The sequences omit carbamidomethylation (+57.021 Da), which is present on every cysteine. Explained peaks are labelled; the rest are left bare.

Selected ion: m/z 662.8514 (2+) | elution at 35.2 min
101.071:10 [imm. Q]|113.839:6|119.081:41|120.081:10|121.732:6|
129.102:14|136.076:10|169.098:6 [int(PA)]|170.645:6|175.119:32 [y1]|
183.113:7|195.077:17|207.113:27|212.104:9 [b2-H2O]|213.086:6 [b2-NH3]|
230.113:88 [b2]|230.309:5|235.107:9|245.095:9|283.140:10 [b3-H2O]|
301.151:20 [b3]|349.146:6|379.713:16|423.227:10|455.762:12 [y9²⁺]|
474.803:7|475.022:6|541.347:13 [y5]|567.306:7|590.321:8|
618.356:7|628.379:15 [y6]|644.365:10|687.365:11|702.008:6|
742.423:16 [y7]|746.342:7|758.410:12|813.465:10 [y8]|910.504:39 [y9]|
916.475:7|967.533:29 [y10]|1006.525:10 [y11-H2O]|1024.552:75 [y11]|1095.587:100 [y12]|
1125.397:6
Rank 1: TQAGGPANSGPLVR - 99%
Chemical formula: C55H93N19O19 | Backbone bonds with an ion: 9 of 13 | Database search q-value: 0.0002 | Residues the ladder does not order: T1-Q2, G10-V13

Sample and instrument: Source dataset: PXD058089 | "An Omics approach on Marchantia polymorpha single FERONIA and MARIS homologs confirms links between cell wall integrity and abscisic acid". Sampled organism(s): Marchantia polymorpha. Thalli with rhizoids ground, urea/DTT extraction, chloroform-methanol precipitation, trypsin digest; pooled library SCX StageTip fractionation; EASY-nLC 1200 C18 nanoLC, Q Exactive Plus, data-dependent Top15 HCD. The proteins underwent trypsin digestion. Instrument: Q Exactive Plus, HCD.